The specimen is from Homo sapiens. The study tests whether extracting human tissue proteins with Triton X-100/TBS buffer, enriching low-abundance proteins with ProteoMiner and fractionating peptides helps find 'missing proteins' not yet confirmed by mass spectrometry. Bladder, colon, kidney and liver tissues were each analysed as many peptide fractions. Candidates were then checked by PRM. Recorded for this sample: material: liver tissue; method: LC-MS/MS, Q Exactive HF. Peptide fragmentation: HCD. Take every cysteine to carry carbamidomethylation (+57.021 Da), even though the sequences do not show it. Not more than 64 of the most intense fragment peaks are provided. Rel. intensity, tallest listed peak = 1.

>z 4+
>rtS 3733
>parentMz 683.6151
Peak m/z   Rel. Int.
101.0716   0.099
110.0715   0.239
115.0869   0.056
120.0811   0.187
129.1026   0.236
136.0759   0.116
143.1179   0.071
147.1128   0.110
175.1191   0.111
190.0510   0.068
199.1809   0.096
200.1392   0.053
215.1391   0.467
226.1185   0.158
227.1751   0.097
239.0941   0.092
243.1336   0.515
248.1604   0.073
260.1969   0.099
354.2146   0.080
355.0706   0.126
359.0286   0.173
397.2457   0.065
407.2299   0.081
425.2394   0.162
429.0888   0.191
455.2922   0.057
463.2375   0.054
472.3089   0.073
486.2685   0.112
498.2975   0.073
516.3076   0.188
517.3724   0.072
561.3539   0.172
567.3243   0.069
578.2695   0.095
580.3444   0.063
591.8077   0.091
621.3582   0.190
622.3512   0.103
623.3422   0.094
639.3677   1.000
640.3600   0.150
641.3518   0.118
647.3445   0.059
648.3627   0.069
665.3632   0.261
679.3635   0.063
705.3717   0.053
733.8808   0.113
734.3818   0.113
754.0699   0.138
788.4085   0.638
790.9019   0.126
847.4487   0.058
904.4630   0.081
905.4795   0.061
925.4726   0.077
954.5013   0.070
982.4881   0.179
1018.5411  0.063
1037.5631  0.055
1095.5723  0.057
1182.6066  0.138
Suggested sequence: LEIDPQKVNINGGAVSLGHPIGMSGAR via the M+1 peak
Match confidence: 90%
Other possibilities: none found
Mods: none
Calculated monoisotopic mass: 2729.4283 Da
Matched intensity: 40%
Protein: Acetyl-CoA acetyltransferase, mitochondrial (ACAT1, P24752)
Protein positions: 367-393
Taxon: Homo sapiens
Residues the ladder does not order: L1-E2, I3-D4, P5-V8, G13-V15, P20-I21, G22-A26
Peak assignments:
101.0716: imm(Q)
110.0715: imm(H)
175.1191: y1
215.1391: a2
243.1336: b2
354.2146: int PQK
463.2375: y9++
567.3243: int PQKVN
578.2695: y6
591.8077: y12++
705.3717: y15++
733.8808: y16++
734.3818: y16++ iso1
754.0699: y23+++
788.4085: y8
790.9019: y17++
847.4487: y18++
904.4630: y19++
925.4726: y9
982.4881: y10
1037.5631: b9
1095.5723: y11
1182.6066: y12